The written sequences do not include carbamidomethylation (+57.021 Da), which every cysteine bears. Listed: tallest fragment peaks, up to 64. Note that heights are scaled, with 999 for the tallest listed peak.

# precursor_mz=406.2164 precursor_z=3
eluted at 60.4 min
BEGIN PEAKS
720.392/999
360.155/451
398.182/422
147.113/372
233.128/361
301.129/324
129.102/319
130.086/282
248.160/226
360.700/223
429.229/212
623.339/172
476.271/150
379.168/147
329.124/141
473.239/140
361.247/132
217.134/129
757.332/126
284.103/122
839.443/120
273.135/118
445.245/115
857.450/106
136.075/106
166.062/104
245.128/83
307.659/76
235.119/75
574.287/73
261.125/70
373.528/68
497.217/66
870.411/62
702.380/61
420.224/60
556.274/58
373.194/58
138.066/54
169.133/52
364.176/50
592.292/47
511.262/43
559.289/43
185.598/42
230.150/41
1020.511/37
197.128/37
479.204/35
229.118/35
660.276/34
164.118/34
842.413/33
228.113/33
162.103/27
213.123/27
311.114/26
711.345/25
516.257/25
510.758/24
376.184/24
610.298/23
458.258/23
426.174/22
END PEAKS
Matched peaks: 720.39 y6, 360.16 internal PFD, 398.18 internal PYH, 147.11 y1, 233.13 internal PY-CO, 301.13 internal YH, 129.10 y1-H2O, 130.09 y1-NH3, 248.16 y2, 360.70 y6++, 429.23 y7++, 623.34 y5, 476.27 y4, 473.24 internal PFDL, 361.25 y3, 217.13 internal PF-CO, 757.33 internal PYHPFD, 839.44 y7-H2O, 273.14 internal YH-CO, 857.45 y7, 136.08 Imm-Y, 245.13 internal PF, 235.12 internal HP, 574.29 internal PFDLT, 261.13 internal PY, 373.53 y9+++ isotope, 497.22 internal HPFD, 702.38 y6-H2O, 420.22 y7-H2O++, 373.19 y9+++, 169.13 a2, 559.29 y9++, 230.15 y2-H2O, 1020.51 y8, 197.13 b2, 229.12 internal DL, 510.76 y8++, 376.18 internal FDL, 458.26 y4-H2O
Likeliest peptide: VPYHPFDLTK - 99%
Formula: C59H85N13O15; Mass error: -1.2 ppm; Residues the ladder does not order: none

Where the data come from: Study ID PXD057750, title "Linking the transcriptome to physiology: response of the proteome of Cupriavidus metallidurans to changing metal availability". Sample source (organism): Cupriavidus metallidurans CH34. Proteins were proteolysed with trypsin. Spectra from Orbitrap Exploris 480, fragmentation method HCD.